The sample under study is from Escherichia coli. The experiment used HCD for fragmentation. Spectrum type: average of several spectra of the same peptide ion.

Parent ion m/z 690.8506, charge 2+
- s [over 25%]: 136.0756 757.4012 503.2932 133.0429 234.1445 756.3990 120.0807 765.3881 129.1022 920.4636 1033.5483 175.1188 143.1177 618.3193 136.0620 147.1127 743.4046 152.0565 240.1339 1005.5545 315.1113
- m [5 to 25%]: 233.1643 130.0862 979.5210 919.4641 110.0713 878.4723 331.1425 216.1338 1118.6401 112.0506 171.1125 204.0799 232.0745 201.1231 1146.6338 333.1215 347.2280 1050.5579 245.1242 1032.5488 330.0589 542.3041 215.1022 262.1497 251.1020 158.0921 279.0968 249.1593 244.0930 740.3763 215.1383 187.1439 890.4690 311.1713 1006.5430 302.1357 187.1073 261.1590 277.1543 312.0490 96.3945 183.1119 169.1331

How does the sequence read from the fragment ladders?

Precursor neutral mass is 1379.687 Da (m/z 690.8506, charge state 2+).

Here is the y series, read from the C-terminus and starting from water plus a proton (19.018):
y1 175.1188: +156.1010 = R
y2 262.1497: +87.0309 = S
y ion 503.2932: +241.1435 = perhaps L/I + Q (order unknown)
y ion 618.3193: +115.0261 = a mass that would fit D
y ion 765.3881: +147.0688 = F
y ion 878.4723: +113.0842 = L/I
y ion 979.5210: +101.0487 = T
y ion 1050.5579: +71.0369 = A
Whole peptide (MH+) minus the last y ion: 330.14 = a stretch of undetermined residues

b ladder, starting at 1.007 for a proton, read from the N-terminus:
b2 171.1125: +170.1052 = perhaps A + V, or G + L/I (order unknown)
b ion 331.1425: +160.0300 = perhaps C + G (order unknown)

From these steps alone: [gap 170.1052][gap 160.0300]ATLF[gap 115.0261][gap 241.1435]SR. L = Leu or Ile.

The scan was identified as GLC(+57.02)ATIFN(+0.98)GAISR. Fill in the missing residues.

170.1052 = GL (calculated 170.106)
160.0300 = C(+57.02) (calculated 160.031)
115.0261 = N(+0.98) (calculated 115.027)
241.1435 = GAI (calculated 241.143)
Its calculated mass is 1379.687 Da, and the precursor gives 1379.687.

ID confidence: near certain, 99%
What each peak is: 120.0807 imm. F; 133.0429 imm. C(cam); 143.1177 a2; 158.0921 y1-NH3; 171.1125 b2; 175.1188 y1; 244.0930 N(+0.98)GA internal; 245.1242 y2-NH3; 262.1497 y2; 315.1113 C(+57.02)AT-H2O internal; 331.1425 b3; 333.1215 C(+57.02)AT internal; 503.2932 y5; 618.3193 y6; 765.3881 y7; 878.4723 y8; 979.5210 y9; 1032.5488 y10-H2O; 1050.5579 y10